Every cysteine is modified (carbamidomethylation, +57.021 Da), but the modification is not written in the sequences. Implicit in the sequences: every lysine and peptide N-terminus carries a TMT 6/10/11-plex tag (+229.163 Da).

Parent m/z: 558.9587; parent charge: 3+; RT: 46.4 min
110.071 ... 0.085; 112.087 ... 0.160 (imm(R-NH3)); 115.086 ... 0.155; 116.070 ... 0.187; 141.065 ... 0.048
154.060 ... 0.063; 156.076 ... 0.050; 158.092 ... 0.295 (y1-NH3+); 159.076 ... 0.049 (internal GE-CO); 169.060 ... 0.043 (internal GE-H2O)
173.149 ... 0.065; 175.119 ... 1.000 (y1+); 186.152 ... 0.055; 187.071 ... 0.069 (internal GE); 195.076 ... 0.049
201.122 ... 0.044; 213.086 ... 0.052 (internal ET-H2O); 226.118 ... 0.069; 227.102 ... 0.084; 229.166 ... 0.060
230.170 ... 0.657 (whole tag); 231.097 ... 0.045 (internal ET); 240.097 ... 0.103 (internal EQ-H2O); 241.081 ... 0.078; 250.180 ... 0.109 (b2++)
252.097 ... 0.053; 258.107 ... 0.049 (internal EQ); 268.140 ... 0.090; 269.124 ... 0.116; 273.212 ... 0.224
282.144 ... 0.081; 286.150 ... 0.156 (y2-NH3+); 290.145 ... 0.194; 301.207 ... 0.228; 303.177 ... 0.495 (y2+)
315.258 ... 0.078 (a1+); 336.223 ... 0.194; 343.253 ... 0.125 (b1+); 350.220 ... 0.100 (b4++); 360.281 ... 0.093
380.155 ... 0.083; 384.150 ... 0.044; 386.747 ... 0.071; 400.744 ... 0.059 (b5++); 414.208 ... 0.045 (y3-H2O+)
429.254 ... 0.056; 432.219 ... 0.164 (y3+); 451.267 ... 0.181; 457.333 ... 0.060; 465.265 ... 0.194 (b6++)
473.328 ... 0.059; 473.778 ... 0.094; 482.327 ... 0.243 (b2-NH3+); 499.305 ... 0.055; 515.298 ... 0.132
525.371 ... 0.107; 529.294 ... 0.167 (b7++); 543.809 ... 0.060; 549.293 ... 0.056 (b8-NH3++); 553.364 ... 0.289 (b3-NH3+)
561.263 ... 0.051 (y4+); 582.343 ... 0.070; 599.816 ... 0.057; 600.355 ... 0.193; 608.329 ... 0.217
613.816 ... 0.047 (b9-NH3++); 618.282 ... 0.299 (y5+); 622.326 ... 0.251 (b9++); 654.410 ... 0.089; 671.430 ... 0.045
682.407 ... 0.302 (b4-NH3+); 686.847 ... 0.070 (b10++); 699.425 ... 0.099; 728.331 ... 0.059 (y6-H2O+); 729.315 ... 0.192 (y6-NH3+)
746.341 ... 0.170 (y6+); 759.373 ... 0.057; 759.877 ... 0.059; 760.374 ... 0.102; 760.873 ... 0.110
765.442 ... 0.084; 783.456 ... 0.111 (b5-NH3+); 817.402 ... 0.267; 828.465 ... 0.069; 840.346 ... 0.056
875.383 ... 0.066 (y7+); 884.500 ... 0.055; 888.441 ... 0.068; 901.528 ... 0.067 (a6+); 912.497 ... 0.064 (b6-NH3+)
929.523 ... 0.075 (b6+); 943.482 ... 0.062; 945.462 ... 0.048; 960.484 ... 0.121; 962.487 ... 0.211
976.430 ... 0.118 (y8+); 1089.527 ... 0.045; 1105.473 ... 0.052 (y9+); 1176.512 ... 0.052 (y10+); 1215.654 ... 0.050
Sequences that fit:
  LRAETEQGEQ(+0.98)QR 99%
Elemental formula: C65[13C]4H116N21[15N]O26
Theoretical neutral mass: 1673.8536 Da
Matched intensity: 55%
Cleavages seen: 11 of 11
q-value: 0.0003
Taxon: Homo sapiens
Observed mass: 1673.854 Da
Order not fixed by the main ion series: none

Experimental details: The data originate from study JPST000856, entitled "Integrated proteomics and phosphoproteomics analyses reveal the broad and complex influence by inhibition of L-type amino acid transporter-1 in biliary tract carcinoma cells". The sample originates from Homo sapiens. Experimental condition: strain: HuCCT1; material: biliary tract cancer cells; extract: whole proteome. The protease here was trypsin. Mass spectrometer: Q Exactive.